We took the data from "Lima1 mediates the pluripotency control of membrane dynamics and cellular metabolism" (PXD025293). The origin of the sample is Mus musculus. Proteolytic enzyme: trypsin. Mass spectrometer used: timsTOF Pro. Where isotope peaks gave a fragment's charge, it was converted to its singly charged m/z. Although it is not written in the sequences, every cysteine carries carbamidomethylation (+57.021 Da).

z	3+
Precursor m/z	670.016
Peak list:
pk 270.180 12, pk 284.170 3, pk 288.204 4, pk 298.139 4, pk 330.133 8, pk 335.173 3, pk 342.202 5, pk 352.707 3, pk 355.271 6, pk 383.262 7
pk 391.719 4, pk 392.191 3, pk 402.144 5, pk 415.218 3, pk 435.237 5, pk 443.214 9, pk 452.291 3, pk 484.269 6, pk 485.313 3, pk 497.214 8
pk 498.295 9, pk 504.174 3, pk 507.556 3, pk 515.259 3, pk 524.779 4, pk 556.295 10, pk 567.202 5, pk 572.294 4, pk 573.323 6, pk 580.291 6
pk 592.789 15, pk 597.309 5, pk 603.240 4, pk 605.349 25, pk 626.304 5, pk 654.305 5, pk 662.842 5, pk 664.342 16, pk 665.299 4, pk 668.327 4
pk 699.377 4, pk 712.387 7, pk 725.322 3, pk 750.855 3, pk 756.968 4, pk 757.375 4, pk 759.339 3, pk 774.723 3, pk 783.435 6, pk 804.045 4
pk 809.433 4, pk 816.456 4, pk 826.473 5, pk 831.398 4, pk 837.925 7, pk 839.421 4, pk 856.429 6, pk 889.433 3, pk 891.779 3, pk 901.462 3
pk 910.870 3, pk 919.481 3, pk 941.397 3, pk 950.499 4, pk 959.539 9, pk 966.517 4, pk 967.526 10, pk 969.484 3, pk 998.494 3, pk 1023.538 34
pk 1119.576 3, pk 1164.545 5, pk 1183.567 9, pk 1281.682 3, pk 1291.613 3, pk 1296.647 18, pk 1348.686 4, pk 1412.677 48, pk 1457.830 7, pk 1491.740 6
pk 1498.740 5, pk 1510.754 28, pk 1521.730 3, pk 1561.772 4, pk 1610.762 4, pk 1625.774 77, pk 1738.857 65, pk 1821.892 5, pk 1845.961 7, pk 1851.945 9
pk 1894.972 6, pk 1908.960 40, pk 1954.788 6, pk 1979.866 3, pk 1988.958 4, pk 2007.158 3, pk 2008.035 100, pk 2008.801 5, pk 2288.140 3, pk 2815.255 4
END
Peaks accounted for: 288.204 is y2 +LR, 435.237 is y3 +M[Oxidation], 572.294 is y4 +H, 335.173 is y5++ +P, 391.719 is y6++ +I, 966.517 is y8 +PS, 1023.538 is y9 +G, 1183.567 is y10 +C, 1296.647 is y11 +L, 1510.754 is y13 +VD, 1625.774 is y14 +D, 1738.857 is y15 +L, 580.291 is y15+++, 1851.945 is y16 +I, 1908.960 is y17 +G, 270.180 is b3 +VGI, 383.262 is b4 +L, 498.295 is b5 +D, 712.387 is b7 +VD, 605.349 is y5-CH4SO, 959.539 is y9-CH4SO, 1119.576 is y10-CH4SO, 1561.772 is y14-CH4SO, 355.271 is a4, 664.342 is precursor-NH3+++, 2008.035 is precursor, 342.202 is int(ILD), 402.144 is int(CGPS), 443.214 is int(LDVD)
Sequence: VGILDVDLCGPSIPHM[Oxidation]LR, probability 0.99
PTMs: oxidation on M16; Share of listed intensity explained: 59%; Bonds covered: 14 of 17; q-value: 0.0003; Organism: Mus musculus; Observed mass: 2007.026 Da